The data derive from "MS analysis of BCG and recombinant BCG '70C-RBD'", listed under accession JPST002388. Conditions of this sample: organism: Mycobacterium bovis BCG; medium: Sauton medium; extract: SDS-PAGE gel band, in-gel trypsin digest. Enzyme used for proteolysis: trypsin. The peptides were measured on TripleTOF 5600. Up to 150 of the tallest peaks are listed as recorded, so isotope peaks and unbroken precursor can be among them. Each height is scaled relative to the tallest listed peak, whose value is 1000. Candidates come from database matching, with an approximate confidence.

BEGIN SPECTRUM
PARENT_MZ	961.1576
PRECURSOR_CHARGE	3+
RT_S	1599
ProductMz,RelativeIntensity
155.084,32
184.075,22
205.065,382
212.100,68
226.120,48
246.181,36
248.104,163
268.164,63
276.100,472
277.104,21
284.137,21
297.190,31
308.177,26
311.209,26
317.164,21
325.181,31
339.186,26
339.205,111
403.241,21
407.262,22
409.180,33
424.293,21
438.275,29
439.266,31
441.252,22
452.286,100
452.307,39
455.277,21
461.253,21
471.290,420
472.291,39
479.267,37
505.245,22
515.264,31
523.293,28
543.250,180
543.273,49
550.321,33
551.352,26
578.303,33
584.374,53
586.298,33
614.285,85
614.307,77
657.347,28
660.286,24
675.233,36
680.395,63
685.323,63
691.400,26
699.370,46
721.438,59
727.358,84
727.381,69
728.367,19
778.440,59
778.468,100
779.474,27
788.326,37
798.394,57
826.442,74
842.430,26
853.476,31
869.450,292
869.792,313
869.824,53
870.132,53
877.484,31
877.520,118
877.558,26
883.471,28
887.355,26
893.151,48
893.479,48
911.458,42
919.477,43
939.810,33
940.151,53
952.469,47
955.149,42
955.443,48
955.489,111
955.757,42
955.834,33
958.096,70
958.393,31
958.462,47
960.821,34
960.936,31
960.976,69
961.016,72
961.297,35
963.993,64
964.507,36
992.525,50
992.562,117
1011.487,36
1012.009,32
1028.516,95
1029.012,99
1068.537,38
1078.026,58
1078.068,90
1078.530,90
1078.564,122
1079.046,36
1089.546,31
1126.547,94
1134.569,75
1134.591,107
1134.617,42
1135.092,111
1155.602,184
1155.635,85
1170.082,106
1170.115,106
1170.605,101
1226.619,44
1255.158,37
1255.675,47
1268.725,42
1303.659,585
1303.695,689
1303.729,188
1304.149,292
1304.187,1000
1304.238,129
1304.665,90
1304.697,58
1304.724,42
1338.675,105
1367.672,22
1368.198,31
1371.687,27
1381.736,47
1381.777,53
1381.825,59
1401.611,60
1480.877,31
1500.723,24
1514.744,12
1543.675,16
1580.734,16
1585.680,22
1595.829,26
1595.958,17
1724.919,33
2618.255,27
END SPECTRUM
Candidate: M[+15.9949]GAPGLAIVESDEDVLLYDVGHIPGAVK
Confidence: firm, 99%
Other candidates: none
Mods: oxidation on M1 | Bond coverage: 22 of 27 | Neutral mass: 2880.451 Da | Order taken from the database: M1-G2, S11-D12, E13-D14, P24-A26
Marked peaks: 246.181 is y2, 471.290 is y5, 584.374 is y6, 721.438 is y7, 778.468 is y8, 877.520 is y9, 439.266 is y9++, 992.562 is y10, 1155.602 is y11, 578.303 is y11++, 1268.725 is y12, 1381.777 is y13, 691.400 is y13++, 1480.877 is y14, 1724.919 is y16, 963.993 is y18++, 1028.516 is y19++, 1078.068 is y20++, 1134.591 is y21++, 1170.115 is y22++, 1226.619 is y23++, 1255.158 is y24++, 1303.695 is y25++, 869.450 is y25+++, 893.151 is y26+++, 205.065 is b2, 276.100 is b3, 543.250 is b6, 614.307 is b7, 727.381 is b8, 826.442 is b9, 955.489 is b10, 1401.611 is b14, 1500.723 is b15, 1368.198 is b27++, 911.458 is y17-H2O++, 212.100 is b3-CH4SO, 479.267 is b6-CH4SO, 2618.255 is b26-H2O, 248.104 is a3, 515.264 is a6, 586.298 is a7, 955.149 is p-H2O+++, 155.084 is int PG, 226.120 is int GAP, 268.164 is int PGL, 339.205 is int APGL, 409.180 is int DVGH, 452.286 is int PGLAI, 551.352 is int PGLAIV, 277.104 is b3 iso1, 472.291 is y5 iso1, 779.474 is y8 iso1, 869.792 is y25+++ iso1, 870.132 is y25+++ iso2, 893.479 is y26+++ iso1, 964.507 is y18++ iso1, 1029.012 is y19++ iso1, 1078.564 is y20++ iso1, 1135.092 is y21++ iso1, 1170.605 is y22++ iso1, 1255.675 is y24++ iso1, 1304.187 is y25++ iso1, 1304.697 is y25++ iso2